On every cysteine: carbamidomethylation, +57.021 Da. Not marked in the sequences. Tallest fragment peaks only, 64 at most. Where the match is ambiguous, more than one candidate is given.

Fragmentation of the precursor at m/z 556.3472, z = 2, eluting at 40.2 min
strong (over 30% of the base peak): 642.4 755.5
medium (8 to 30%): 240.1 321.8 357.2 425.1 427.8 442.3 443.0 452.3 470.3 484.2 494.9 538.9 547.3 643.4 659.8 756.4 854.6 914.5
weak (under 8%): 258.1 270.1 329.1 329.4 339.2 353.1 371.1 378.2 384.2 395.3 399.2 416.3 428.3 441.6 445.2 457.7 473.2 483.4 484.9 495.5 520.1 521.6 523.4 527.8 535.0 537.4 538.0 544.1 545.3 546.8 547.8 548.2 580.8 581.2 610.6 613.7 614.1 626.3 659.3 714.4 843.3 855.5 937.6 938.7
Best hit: GSIVLPEKLR, confident
Modified residues: none
Precursor error: +3.4 ppm
Backbone bonds with an ion: 7 of 9
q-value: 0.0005
Precursor neutral mass: 1110.680 Da
Residues whose order the peaks leave open: G1-S2, K8-L9
Annotated peaks:
642.4 → y5
755.5 → y6
643.4 → y5 isotope
547.3 → p-H2O++
854.6 → y7
357.2 → b4
470.3 → b5
484.2 → y8++
427.8 → y7++
240.1 → b3-H2O
452.3 → b5-H2O
756.4 → y6 isotope
442.3 → a5
321.8 → y5++
258.1 → b3
416.3 → y3
378.2 → y6++
855.5 → y7 isotope
339.2 → b4-H2O
545.3 → y4
937.6 → b9
399.2 → y3-NH3

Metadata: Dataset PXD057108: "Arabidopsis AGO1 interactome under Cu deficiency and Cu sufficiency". The sample was obtained from Arabidopsis thaliana. Sample details: strain: Col-0; material: seedlings; time: 12 days growth; extract: Strep-Tactin affinity purification of TST-AGO1 complexes. Digestion enzyme: trypsin. The measurements used Orbitrap Fusion as the mass spectrometer and CID for fragmentation. Fragment masses are of low resolution, good to about 0.5 m/z.